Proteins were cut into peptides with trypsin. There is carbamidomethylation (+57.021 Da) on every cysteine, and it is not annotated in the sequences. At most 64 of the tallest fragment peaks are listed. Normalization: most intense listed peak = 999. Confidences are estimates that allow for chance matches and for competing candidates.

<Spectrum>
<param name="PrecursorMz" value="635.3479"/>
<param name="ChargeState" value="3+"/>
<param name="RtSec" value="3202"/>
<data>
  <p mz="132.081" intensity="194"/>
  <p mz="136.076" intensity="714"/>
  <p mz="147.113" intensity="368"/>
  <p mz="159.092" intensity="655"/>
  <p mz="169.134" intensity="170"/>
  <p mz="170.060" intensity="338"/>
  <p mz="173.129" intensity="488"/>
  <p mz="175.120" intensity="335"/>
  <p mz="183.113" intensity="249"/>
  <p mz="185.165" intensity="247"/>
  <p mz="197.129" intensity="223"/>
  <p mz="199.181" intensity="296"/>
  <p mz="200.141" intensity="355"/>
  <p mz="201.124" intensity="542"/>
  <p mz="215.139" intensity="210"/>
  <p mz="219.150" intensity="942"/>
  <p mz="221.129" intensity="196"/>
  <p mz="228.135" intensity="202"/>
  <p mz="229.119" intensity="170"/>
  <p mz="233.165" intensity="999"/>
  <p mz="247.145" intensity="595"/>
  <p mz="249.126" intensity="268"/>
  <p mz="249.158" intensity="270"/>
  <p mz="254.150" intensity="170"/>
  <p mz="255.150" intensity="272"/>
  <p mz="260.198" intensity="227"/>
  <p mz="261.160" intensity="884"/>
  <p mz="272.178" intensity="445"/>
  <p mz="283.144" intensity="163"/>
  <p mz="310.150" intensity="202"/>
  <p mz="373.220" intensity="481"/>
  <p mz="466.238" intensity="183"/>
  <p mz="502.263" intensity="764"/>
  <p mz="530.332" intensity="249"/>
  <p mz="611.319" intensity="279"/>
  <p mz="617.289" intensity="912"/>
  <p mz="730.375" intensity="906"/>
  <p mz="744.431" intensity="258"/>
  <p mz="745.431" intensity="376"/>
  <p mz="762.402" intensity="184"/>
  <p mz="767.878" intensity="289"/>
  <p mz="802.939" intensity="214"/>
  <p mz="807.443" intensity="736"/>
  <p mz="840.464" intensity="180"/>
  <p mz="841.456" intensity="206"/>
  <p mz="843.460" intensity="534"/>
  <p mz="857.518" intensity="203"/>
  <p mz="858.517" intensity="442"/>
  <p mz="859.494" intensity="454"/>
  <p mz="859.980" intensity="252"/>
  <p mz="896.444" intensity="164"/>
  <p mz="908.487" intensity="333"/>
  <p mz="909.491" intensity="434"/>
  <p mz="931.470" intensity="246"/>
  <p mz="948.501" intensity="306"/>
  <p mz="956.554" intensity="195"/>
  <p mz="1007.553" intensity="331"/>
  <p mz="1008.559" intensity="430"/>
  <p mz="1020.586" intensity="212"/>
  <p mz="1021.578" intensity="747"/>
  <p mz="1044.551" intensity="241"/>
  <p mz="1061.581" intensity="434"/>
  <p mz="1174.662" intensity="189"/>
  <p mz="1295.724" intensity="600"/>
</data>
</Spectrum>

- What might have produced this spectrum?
  WLATHPELLILDEPTR
Match probability: 0.99

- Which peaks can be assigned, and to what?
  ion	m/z
Imm-W	159.092
y1	175.120
a2	272.178
internal ATH	310.150
y3	373.220
y4	502.263
y5	617.289
y6	730.375
y14(2+)	802.939
y7	843.460
b8	948.501
b9	1061.581
b10	1174.662
y11	1295.724

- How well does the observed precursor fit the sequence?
  The m/z should be 635.3474 in theory, so the error is +0.8 ppm.

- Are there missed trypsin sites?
  Missed sites: 0.

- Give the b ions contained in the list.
  b8, b9 and b10.

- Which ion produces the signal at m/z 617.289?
  Identity of m/z 617.289: y5 - the last 5 residues (DEPTR), charge 1+.